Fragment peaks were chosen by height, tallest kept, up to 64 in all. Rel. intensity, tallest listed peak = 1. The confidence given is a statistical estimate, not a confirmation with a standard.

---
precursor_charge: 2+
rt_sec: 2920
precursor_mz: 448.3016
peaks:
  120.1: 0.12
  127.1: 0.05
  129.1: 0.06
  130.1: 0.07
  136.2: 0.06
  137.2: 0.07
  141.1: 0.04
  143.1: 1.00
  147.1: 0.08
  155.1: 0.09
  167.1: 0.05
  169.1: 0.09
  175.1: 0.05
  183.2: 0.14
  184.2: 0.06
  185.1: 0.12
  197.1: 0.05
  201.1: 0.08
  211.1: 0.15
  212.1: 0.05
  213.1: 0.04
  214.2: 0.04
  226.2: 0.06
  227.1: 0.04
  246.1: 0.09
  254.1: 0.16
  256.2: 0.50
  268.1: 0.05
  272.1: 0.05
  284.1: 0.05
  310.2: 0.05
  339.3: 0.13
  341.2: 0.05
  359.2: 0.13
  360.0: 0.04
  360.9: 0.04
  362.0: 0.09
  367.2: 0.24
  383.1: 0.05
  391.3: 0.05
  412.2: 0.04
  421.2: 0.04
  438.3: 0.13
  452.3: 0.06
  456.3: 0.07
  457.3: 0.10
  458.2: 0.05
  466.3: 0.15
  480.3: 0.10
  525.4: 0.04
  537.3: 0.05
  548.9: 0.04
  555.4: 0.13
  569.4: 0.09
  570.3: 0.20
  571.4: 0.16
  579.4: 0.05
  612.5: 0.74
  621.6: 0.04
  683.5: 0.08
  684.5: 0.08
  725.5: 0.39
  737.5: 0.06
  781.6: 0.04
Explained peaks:
  143.1 a1
  612.5 y6
  256.2 a2
  725.5 y7
  359.2 y3
  438.3 b4
  555.4 y5
  246.1 y2
  147.1 y1
  130.1 y1-NH3
  129.1 y1-H2O
  284.1 b2
  537.3 b5
Rank 1: (cam)-LLGPVLVK
Chance of being right: 90%
Theoretical neutral mass: 894.5902 Da; Explained intensity: 47%; Bond coverage: 7 of 7; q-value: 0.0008; Precursor neutral mass: 894.589 Da; Order taken from the database: none

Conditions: The material is from Homo sapiens. Sample conditions: strain: HEK293 Flp-In T-REx; material: whole cell lysate; medium: SILAC DMEM high glucose with 10% dialyzed FBS; time: 72 h after siRNA transfection; silac mix: TRABD siRNA versus non-targeting siRNA. Proteolysis: trypsin. The measurements used Orbitrap Ascend as the mass spectrometer and HCD for fragmentation. Low-resolution MS/MS; allow 0.5 m/z on fragment masses.